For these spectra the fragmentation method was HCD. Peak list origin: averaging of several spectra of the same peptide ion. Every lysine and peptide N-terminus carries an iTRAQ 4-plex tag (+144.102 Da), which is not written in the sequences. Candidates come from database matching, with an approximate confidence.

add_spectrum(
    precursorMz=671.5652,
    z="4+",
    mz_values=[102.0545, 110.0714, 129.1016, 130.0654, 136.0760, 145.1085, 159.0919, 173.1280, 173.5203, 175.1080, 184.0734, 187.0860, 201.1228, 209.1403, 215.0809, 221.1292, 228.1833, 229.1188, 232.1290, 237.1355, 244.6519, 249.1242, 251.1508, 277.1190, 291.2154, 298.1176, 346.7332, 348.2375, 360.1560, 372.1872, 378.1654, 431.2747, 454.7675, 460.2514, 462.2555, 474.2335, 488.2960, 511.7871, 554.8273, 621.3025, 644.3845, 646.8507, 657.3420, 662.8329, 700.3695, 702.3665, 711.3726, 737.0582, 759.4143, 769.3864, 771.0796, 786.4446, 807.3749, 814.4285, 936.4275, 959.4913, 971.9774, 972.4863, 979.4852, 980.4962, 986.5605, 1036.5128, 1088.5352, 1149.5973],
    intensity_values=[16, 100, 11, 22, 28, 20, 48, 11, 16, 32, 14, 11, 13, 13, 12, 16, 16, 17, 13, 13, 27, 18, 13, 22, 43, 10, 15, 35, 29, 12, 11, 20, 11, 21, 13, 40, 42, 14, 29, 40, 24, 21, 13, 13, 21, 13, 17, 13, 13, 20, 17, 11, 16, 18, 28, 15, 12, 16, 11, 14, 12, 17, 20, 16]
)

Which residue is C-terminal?
Residue: lysine (K).

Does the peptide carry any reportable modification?
Affirmative: phosphorylation on S10.

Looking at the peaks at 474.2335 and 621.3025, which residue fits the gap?
The gap equals 147.0690 and corresponds to phenylalanine (F), which has a residue mass of 147.0684.

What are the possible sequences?
EAEFWELDES[Phospho]DSLTDEKK (prob. 85%); else EAEFWELDESDS[Phospho]LTDEKK (prob. 10%)
Localization is not certain.

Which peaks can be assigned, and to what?
immonium E = 102.05; intact tag = 145.11; immonium W = 159.09; y1 = 291.22; y3²⁺ = 346.73; y5²⁺ = 454.77; b3 = 474.23; y7²⁺ = 554.83; b4 = 621.30; y9-H3PO4²⁺ = 646.85; y10-H3PO4²⁺ = 711.37; b5 = 807.37; b6 = 936.43

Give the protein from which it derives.
Uncharacterized protein PFD1115c (PFD1115c, Q8IFN0), residues 1424 to 1441.

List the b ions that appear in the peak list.
b3, b4, b5 and b6.

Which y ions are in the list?
y1, y3, y5 and y7.

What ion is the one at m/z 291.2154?
The ion y1 accounts for m/z 291.2154: the last residue (K), charge 1+.